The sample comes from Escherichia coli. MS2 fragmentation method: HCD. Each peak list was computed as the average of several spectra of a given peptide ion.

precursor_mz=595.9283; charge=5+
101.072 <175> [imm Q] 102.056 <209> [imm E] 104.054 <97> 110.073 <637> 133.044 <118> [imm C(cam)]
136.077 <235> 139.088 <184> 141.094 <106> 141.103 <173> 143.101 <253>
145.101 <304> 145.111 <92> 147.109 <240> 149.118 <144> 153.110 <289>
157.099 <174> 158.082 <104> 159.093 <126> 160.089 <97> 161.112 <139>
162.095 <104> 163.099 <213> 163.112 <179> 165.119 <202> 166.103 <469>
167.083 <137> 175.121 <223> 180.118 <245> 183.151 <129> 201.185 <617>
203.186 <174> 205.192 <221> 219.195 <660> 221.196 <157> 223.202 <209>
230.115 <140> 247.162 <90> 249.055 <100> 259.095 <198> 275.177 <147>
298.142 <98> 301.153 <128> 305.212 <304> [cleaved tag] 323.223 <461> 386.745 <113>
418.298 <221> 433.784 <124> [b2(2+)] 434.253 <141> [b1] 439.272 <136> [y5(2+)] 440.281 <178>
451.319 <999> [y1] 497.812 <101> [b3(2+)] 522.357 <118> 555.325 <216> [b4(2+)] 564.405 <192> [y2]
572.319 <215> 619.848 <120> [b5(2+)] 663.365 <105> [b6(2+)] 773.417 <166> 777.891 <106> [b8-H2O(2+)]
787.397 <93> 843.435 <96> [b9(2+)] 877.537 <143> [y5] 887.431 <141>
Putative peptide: [+304.2054]-EK[+304.2054]QDESC[+57.0215]SLTQALPSELK[+304.2054] (99%)
Chemical formula: C106[13C]21H215N32[15N]3O43S | Monoisotopic mass: 2974.6049 Da | Intensity explained: 25% | Source protein: Phytase AppA (appA, P07102) | Residues: 204-221 | Taxon: Escherichia coli